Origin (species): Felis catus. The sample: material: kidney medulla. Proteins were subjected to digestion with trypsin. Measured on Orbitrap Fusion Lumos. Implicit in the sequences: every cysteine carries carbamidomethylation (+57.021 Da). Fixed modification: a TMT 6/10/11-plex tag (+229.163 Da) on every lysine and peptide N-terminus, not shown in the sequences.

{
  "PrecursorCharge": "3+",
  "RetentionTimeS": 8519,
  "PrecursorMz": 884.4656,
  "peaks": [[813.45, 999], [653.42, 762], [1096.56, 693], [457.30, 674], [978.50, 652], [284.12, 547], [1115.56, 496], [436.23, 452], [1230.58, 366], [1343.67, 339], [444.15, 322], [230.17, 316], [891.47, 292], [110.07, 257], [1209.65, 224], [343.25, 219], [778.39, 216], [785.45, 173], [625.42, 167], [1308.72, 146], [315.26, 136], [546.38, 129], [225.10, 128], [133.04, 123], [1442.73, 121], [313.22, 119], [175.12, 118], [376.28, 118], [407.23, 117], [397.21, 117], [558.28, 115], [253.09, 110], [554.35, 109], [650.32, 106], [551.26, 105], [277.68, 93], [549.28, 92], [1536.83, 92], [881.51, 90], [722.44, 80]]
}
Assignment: INPVCPADLVIDHSIQVDFNR
ID confidence: 99%
Alternatives: none found
Calculated monoisotopic mass: 2650.3740 Da; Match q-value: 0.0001; Protein: Iron-responsive element-binding protein 1 (ACO1, A0ABI7X6T6); Measured neutral mass: 2650.375 Da; Order not fixed by the main ion series: P6-D8, F19-N20
Interpreted peaks: 175.12 [y1], 436.23 [y3], 551.26 [y4], 650.32 [y5], 778.39 [y6], 891.47 [y7], 978.50 [y8], 1115.56 [y9], 558.28 [y9^2], 1230.58 [y10], 1343.67 [y11], 1442.73 [y12], 343.25 [b1], 457.30 [b2], 554.35 [b3], 653.42 [b4], 813.45 [b5], 1096.56 [b8], 1209.65 [b9], 1308.72 [b10], 1536.83 [b12], 549.28 [y9-H2O^2], 315.26 [a1], 625.42 [a4], 785.45 [a5], 225.10 [internal HS], 253.09 [internal DH], 284.12 [internal PAD], 397.21 [internal PADL], 444.15 [internal CPAD], 110.07 [Imm-H], 133.04 [Imm-C(cam)], 230.17 [whole tag]